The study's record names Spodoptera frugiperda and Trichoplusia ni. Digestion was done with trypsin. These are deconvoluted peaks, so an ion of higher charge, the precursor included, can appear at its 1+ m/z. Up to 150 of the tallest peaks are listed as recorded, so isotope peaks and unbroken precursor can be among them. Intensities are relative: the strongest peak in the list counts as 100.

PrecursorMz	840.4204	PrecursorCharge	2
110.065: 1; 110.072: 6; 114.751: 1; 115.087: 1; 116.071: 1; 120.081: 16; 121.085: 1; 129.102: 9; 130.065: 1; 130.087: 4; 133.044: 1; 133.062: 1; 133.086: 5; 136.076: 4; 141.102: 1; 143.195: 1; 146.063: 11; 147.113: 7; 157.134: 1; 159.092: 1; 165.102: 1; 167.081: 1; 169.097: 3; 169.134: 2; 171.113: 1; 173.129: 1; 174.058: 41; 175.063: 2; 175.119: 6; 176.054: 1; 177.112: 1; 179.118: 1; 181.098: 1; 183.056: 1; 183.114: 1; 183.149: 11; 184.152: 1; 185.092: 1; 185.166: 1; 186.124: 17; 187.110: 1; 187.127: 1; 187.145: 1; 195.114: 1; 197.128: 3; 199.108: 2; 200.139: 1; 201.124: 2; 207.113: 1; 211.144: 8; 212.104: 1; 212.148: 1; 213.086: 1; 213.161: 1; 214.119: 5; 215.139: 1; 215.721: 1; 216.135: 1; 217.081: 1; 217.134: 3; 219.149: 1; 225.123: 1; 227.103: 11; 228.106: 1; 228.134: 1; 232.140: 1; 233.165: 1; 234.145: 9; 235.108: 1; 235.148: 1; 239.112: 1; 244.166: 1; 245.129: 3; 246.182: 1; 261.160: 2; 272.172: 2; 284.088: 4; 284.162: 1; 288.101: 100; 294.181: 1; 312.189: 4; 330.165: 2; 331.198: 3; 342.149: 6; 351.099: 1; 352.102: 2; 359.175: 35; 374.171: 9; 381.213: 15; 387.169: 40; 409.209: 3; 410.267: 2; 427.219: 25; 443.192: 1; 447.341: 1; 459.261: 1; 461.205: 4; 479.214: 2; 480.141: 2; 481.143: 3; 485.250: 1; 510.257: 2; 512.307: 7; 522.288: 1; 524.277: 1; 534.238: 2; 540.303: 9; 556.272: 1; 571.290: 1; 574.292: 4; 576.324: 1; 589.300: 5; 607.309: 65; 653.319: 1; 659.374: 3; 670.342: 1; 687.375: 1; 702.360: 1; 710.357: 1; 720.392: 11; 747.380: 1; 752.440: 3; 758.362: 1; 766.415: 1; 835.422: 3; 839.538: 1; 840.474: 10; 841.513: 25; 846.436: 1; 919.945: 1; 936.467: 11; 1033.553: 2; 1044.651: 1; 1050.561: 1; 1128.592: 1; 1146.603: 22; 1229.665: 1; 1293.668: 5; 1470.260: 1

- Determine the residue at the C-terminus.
  That is lysine (K).

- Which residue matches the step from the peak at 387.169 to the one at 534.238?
  The gap equals 147.069 and corresponds to phenylalanine (F), which has a residue mass of 147.068.

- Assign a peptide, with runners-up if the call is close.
  (+42.01)-MNVFPITDIPEFSK
Match confidence: secure, 99%

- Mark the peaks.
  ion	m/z
imm F	120.081
imm F M+1	121.085
y1-H2O	129.102
y1-NH3	130.087
a1	146.063
y1	147.113
b1	174.058
b1 M+1	175.063
PI-CO internal	183.149
PI-CO internal M+1	184.152
NV-CO internal	186.124
NV-CO internal M+1	187.127
IT-CO internal	187.145
IT-H2O internal	197.128
PE-CO internal	199.108
FS-CO internal	207.113
PI internal	211.144
PI internal M+1	212.148
NV internal	214.119
IT internal	215.139
y2-H2O	216.135
TD internal	217.081
FP-CO internal	217.134
PE internal	227.103
PE internal M+1	228.106
y2	234.145
FS internal	235.108
y2 M+1	235.148
FP internal	245.129
b2	288.101
PIT-H2O internal	294.181
PIT internal	312.189
ITD internal	330.165
a3	359.175
PEF internal	374.171
y3	381.213
b3	387.169
y7-H2O²⁺	409.209
PITD internal	427.219
FPIT internal	459.261
PEFS internal	461.205
y4	510.257
b4	534.238
PITDI internal	540.303
y5-H2O	589.300
y5	607.309
y6	720.392
y7	835.422
y8	936.467
y10-H2O	1128.592
y10	1146.603
y11	1293.668

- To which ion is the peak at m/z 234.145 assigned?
  Identity of m/z 234.145: y2 - the last 2 residues (SK), charge 1+.

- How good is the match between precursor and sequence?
  Calculated m/z 840.4211 implies an error of -0.8 ppm.

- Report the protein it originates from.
  Nonsense-mediated mRNA decay factor SMG8 (LOC118269743, A0A9R0D5W7, Spodoptera frugiperda), residues 1 to 14 (shared; other genes: 1).

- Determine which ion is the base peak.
  The m/z 288.101 peak is b2, meaning the first 2 residues (MN), charge 1+.